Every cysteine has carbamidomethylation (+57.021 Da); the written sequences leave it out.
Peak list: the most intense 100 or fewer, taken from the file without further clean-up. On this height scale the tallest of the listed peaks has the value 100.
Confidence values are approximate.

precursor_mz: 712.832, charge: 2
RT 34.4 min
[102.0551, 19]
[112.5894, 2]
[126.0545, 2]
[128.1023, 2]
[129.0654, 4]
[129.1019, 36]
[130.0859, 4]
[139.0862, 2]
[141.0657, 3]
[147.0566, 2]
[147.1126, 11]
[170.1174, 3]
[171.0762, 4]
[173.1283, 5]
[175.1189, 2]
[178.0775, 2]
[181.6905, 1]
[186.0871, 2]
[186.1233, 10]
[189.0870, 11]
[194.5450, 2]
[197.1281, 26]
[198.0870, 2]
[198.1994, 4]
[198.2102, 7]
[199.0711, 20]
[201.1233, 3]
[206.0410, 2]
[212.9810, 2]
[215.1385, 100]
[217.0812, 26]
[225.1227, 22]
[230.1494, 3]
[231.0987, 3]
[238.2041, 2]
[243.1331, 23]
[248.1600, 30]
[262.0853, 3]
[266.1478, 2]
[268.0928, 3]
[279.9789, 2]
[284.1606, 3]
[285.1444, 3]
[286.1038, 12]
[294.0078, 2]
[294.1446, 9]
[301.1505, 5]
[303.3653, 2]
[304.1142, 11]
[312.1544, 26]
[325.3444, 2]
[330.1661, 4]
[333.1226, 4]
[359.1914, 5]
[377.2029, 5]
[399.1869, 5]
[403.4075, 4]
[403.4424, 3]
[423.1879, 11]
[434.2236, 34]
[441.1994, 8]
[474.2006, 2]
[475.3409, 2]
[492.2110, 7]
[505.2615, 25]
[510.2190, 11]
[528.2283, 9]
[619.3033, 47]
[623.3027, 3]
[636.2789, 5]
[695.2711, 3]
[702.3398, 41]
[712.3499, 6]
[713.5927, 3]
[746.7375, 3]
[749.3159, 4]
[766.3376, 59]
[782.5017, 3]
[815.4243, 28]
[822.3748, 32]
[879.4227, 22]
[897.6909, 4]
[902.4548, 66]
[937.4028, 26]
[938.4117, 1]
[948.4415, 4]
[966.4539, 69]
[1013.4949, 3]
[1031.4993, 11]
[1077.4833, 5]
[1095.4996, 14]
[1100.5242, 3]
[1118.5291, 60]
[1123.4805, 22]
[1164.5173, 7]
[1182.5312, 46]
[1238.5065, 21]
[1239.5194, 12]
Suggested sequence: ELSESLM[+15.9949]NAGETK
Estimated confidence: almost certain
Alternatives: none
Mods: oxidation on M7; Elemental formula: C57H97N15O25S; Calculated monoisotopic mass: 1423.6501 Da; Share of listed intensity explained: 76%; Bonds covered: 11 of 12; Observed mass: 1423.649 Da
Assignments:
- y1 +K, 147.11
- y2 +T, 248.16
- y3 +E, 377.20
- y4 +G, 434.22
- y5 +A, 505.26
- y6 +N, 619.30
- y7 +M[+15.9949], 766.34
- y8 +L, 879.42
- y9 +S, 966.45
- y10 +E, 1095.50
- y11 +S, 1182.53
- b2 +EL, 243.13
- b3 +S, 330.17
- y1-H2O, 129.10
- y1-NH3, 130.09
- y2-H2O, 230.15
- y3-H2O, 359.19
- y6-H2O(2+), 301.15
- y7-CH4SO, 702.34
- y7-NH3, 749.32
- y8-CH4SO, 815.42
- y9-CH4SO, 902.45
- y9-H2O, 948.44
- y10-CH4SO, 1031.50
- y10-H2O, 1077.48
- y11-CH4SO, 1118.53
- y11-H2O, 1164.52
- b2-H2O, 225.12
- b3-H2O, 312.15
- b4-H2O, 441.20
- b5-H2O, 528.23
- a1, 102.06
- a2, 215.14
- int. AG, 129.07
- int. LS-CO, 173.13
- int. NA, 186.09
- int. SE-CO, 189.09
- int. SE-H2O, 199.07
- int. LS, 201.12
- int. SE, 217.08
- int. ET, 231.10
- int. M[+15.9949]N, 262.09
- int. SES-H2O, 286.10
- int. SES, 304.11
- int. M[+15.9949]NA, 333.12

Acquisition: The sample was sourced from Schistosoma mansoni. Cleaved with trypsin. Acquisition was done on Q Exactive HF.